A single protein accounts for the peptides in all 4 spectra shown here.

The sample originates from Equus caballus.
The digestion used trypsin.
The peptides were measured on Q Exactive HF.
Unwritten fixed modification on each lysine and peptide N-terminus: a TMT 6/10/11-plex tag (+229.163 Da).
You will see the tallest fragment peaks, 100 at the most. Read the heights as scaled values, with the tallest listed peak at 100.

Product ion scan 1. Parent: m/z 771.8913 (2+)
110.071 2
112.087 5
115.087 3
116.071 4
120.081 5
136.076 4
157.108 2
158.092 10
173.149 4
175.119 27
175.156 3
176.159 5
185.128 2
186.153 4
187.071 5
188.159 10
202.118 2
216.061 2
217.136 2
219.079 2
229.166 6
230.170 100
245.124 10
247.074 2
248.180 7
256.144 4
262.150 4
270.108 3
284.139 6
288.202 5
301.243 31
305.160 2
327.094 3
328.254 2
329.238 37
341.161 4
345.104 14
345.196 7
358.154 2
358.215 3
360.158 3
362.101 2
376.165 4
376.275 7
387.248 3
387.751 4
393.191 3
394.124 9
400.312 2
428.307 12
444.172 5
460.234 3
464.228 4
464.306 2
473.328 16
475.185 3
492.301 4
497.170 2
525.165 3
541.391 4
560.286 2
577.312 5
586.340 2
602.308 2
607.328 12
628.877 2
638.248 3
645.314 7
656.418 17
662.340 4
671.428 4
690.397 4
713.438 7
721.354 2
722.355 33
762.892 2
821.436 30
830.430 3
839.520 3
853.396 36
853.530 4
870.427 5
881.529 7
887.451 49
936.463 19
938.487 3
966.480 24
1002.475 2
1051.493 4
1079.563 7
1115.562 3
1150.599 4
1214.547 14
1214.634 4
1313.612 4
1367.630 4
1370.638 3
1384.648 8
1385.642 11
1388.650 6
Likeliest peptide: VYDDMILAMSR
Confidence in the match: 0.99
Next best: none in contention
Explained peaks: cleaved tag = 230.170, b1 = 329.238, b5 = 853.396, b4 = 722.355, a1 = 301.243, y7 = 821.436, y1 = 175.119, b6 = 966.480, y8 = 936.463, y10 = 1214.547, b3 = 607.328, y1-17 = 158.092, y2-17 = 245.124, YDD internal = 394.124, b7 = 1079.563, y5 = 577.312, R-17 immonium = 112.087, y4 = 464.228, y9 = 1051.493, Y immonium = 136.076, y3-17 = 376.165, y2 = 262.150, b8 = 1150.599, b2 = 492.301, y6 = 690.397, a6 = 938.487, DDMI internal = 475.185, DMI internal = 360.158, y3 = 393.191, MIL internal = 358.215, YDDM internal = 525.165, precursor-18^2 = 762.892, DDM internal = 362.101, LA internal = 185.128, DM internal = 247.074, a2 = 464.306, y5-17 = 560.286, MS internal = 219.079, y1-18 = 157.108

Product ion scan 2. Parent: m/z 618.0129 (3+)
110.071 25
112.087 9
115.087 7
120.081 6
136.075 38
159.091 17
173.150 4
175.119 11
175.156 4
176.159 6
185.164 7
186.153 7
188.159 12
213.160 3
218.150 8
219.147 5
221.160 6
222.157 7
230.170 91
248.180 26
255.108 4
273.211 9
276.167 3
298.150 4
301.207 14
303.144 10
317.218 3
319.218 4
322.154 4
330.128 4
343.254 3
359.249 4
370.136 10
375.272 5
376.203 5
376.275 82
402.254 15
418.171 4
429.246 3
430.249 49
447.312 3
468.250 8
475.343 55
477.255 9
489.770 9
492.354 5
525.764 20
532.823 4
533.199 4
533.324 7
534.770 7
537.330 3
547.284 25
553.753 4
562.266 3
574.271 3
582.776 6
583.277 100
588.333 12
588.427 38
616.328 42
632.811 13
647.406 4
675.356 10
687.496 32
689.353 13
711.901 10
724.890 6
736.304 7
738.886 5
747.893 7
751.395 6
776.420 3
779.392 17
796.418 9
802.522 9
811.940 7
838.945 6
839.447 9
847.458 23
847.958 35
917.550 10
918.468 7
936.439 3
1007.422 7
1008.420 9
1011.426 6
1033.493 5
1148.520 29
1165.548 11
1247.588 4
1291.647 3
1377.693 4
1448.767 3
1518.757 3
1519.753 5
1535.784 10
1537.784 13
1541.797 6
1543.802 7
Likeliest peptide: AEWYRDDVLVK
Confidence in the match: 0.99
Next best: none in contention
Explained peaks: b7^2 = 583.277, cleaved tag = 230.170, y1 = 376.275, y2 = 475.343, b2 = 430.249, b3 = 616.328, y3 = 588.427, Y immonium = 136.075, y4 = 687.496, b7-17 = 1148.520, b6^2 = 525.764, W immonium = 159.091, b4 = 779.392, a2 = 402.254, b1 = 301.207, b9^2 = 689.353, b8^2 = 632.811, a3 = 588.333, b7 = 1165.548, y6 = 917.550, y9^2 = 711.901, a1 = 273.211, R-17 immonium = 112.087, y5 = 802.522, b5^2 = 468.250, VL-28 internal = 185.164, b5-17 = 918.468, a4 = 751.395, b6-17 = 1033.493, b10^2 = 738.886, DDV internal = 330.128, y1-17 = 359.249, b8-17 = 1247.588, b9 = 1377.693, y7^2 = 537.330, y10^2 = 776.420, VL internal = 213.160, b7-18^2 = 574.271

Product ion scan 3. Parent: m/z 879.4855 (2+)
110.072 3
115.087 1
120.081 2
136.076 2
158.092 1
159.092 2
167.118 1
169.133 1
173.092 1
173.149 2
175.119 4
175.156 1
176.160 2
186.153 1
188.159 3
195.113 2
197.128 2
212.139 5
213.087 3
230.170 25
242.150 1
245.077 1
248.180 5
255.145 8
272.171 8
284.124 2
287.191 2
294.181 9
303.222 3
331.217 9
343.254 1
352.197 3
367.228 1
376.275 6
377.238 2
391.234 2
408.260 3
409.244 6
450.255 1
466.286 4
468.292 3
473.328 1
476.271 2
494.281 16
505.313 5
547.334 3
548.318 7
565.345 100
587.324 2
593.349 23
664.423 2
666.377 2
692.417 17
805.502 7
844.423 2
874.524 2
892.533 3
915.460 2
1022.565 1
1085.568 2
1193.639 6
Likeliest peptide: TYVVLSWDPPVPR
Confidence in the match: 0.99
Next best: none in contention
Explained peaks: y5 = 565.345, cleaved tag = 230.170, b3 = 593.349, b4 = 692.417, b2 = 494.281, b1 = 331.217, PPV internal = 294.181, y2 = 272.171, y2-17 = 255.145, y5-17 = 548.318, b5 = 805.502, b8 = 1193.639, y1 = 175.119, a2 = 466.286, y4 = 468.292, b6 = 892.533, a1 = 303.222, DP internal = 213.087, PPVP internal = 391.234, PP internal = 195.113, a4 = 664.423, W immonium = 159.092, b6-18 = 874.524, Y immonium = 136.076, PV internal = 197.128, b2-18 = 476.271, PV-28 internal = 169.133, y1-17 = 158.092, PP-28 internal = 167.118

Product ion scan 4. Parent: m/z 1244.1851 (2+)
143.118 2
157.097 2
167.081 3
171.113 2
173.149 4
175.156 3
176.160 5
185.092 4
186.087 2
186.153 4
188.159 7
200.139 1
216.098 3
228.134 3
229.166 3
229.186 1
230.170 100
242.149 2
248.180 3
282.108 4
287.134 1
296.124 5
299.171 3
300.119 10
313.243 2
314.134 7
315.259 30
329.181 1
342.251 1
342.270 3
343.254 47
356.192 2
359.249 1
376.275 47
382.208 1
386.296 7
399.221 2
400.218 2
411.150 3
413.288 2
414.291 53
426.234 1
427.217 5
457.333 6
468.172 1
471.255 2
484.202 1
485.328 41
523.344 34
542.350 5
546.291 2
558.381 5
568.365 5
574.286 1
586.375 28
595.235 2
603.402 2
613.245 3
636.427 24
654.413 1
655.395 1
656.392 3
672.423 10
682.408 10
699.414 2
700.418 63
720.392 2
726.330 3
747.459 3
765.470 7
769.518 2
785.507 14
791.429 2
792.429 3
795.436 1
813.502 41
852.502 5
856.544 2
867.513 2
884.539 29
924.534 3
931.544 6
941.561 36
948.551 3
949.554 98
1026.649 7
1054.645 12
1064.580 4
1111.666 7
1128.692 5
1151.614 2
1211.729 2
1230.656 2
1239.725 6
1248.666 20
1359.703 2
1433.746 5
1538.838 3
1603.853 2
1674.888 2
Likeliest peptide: IAATNLAGIGQPSDPSELFK
Confidence in the match: 0.99
Next best: none in contention
Explained peaks: cleaved tag = 230.170, y6 = 949.554, b5 = 700.418, b2 = 414.291, b1 = 343.254, y1 = 376.275, b3 = 485.328, b6 = 813.502, b8 = 941.561, y2 = 523.344, a1 = 315.259, b7 = 884.539, b4 = 586.375, y3 = 636.427, y9 = 1248.666, a6 = 785.507, b9 = 1054.645, b5-18 = 682.408, PSD internal = 300.119, a5 = 672.423, y4 = 765.470, PSE internal = 314.134, b10 = 1111.666, a2 = 386.296, a9 = 1026.649, a3 = 457.333, b11 = 1239.725, y6-18 = 931.544, y11 = 1433.746, PSEL internal = 427.217, a4 = 558.381, y5 = 852.502, PSE-18 internal = 296.124, b4-18 = 568.365, y7 = 1064.580, PSD-18 internal = 282.108, PS internal = 185.092, NLA internal = 299.171, y4-18 = 747.459, PSDPSE internal = 613.245, b8-17 = 924.534, b14 = 1538.838, NL internal = 228.134, PS-18 internal = 167.081, TN internal = 216.098, a7 = 856.544, b7-17 = 867.513, GI-28 internal = 143.118, GI internal = 171.113, GQ internal = 186.087, NLAG internal = 356.192, y13 = 1603.853, a11 = 1211.729, LAG internal = 242.149, y9-18 = 1230.656, y10-17 = 1359.703, ATNL internal = 400.218, y8 = 1151.614, y14 = 1674.888, PS-28 internal = 157.097, PSELF internal = 574.286, TNL internal = 329.181, y1-17 = 359.249, NL-28 internal = 200.139, ATN internal = 287.134, PSDPS internal = 484.202

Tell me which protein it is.
Myomesin 2 (MYOM2, F7AS17).

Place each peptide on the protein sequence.
AEWYRDDVLVK (314-324), TYVVLSWDPPVPR (525-537), IAATNLAGIGQPSDPSELFK (785-804), VYDDMILAMSR (1245-1255).

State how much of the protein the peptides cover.
55 of 1488 residues (4%).